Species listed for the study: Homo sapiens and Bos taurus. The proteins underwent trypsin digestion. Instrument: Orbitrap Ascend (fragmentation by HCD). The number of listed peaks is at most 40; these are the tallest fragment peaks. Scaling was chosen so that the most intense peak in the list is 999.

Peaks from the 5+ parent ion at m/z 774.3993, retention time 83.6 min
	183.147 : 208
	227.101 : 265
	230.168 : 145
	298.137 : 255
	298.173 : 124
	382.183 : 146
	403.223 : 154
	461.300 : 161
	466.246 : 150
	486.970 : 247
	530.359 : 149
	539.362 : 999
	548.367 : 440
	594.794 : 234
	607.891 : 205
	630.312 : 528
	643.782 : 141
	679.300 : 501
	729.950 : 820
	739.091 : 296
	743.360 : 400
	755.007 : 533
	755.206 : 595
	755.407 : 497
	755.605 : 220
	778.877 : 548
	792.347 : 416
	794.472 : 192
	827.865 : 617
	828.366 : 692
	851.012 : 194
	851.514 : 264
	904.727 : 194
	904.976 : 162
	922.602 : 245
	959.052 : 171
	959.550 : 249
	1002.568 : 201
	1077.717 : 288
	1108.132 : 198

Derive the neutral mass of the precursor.
3866.960 Da. Working: subtract the proton mass 1.00728 from the m/z, then multiply by 5.

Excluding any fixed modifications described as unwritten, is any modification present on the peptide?
Yes, specifically a TMTpro tag on the N-terminus, phosphorylation on S6, a TMTpro tag on K24 and a TMTpro tag on K26.

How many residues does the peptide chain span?
The peptide has 26 residues.

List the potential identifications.
1. (tmtpro)-TRQDGS(ph)QEAPEAPLSSELEPFHPK(tmtpro)PK(tmtpro) [near certain]

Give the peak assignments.
227.101 -> internal PE, 298.137 -> internal EAP, 298.173 -> internal PLS, 382.183 -> internal PFH, 403.223 -> b4(2+), 466.246 -> b6-H3PO4(2+), 486.970 -> y7(3+), 530.359 -> y2-H2O, 539.362 -> y4(2+), 548.367 -> y2, 594.794 -> b8-H3PO4(2+), 607.891 -> y5(2+), 630.312 -> b9-H3PO4(2+), 643.782 -> b8(2+), 679.300 -> b9(2+), 729.950 -> y7(2+), 743.360 -> b11-H3PO4(2+), 778.877 -> b12-H3PO4(2+), 792.347 -> b11(2+), 794.472 -> y8(2+), 827.865 -> b12(2+), 828.366 -> b12(2+) isotope, 851.012 -> y9(2+), 851.514 -> y9(2+) isotope, 959.052 -> y11(2+), 959.550 -> y11(2+) isotope, 1002.568 -> y12(2+), 1077.717 -> y4

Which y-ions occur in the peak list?
y2, y4, y5, y7, y8, y9, y11 and y12.

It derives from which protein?
Mediator of DNA damage checkpoint protein 1 (MDC1, Q14676, Homo sapiens), residues 1081 to 1106.

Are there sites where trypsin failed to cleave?
1 (after R2).

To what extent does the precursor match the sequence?
The m/z calculates to 774.4078, so the error is -11.0 ppm.